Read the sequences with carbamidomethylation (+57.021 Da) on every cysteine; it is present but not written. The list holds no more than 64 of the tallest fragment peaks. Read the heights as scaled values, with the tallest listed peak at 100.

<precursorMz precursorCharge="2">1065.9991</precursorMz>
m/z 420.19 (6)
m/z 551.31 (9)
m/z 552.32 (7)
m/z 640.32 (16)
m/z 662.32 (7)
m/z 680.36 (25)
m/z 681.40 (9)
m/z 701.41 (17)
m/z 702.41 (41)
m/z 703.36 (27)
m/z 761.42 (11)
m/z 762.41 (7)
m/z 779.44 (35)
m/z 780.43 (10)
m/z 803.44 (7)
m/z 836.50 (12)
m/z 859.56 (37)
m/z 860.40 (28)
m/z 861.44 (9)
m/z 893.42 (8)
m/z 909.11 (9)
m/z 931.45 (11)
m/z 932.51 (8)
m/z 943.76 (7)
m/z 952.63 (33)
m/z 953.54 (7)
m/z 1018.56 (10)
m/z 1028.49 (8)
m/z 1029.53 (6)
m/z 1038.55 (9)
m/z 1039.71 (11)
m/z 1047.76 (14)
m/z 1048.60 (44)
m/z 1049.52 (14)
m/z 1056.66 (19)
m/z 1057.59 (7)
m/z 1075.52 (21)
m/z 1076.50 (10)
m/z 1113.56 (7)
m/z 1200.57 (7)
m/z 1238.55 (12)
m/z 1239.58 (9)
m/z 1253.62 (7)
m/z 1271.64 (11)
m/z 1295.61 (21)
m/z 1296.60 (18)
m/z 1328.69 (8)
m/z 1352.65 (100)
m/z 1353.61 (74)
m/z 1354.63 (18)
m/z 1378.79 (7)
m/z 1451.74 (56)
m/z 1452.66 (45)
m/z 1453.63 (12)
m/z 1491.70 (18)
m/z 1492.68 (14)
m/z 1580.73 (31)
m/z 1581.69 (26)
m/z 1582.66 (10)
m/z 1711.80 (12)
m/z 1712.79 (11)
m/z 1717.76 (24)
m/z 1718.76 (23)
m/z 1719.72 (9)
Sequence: VQSVHEVGGYGSAGYGYSWK
How sure: 0.99
Precursor error: +1.4 ppm | Share of listed intensity explained: 77% | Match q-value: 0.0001 | From protein: phenylalanine--tRNA ligase (CHLRE_09g389430v5, A8J168) | Residues: 297-316 | Order taken from the database: V1-Q2, G16-Y17, S18-K20
Matched peaks: 420.19: y3, 551.31: b5, 640.32: y5, 662.32: b6-H2O, 680.36: b6, 681.40: b6 13C, 761.42: b7-H2O, 779.44: b7, 780.43: b7 13C, 803.44: y6, 836.50: b8, 859.56: y16++, 860.40: y7, 861.44: y7 13C, 893.42: b9, 909.11: y17++, 931.45: y8, 932.51: y8 13C, 952.63: y18++, 1018.56: y9, 1038.55: b10-H2O, 1056.66: b10, 1075.52: y10, 1076.50: y10 13C, 1113.56: b11, 1200.57: b12, 1238.55: y11, 1239.58: y11 13C, 1253.62: b13-H2O, 1271.64: b13, 1295.61: y12, 1296.60: y12 13C, 1328.69: b14, 1352.65: y13, 1353.61: y13 13C, 1451.74: y14, 1452.66: y14 13C, 1491.70: b15, 1492.68: b15 13C, 1580.73: y15, 1581.69: y15 13C, 1711.80: b17, 1712.79: b17 13C, 1717.76: y16, 1718.76: y16 13C

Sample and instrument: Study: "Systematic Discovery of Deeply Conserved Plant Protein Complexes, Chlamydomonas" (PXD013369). The analysed material came from Chlamydomonas reinhardtii. Experimental condition: run type: fraction series; material: whole cells; fraction: 50. The digestion used trypsin. Fragmentation was done with CID. MS2 resolution: low (0.5 m/z tolerance).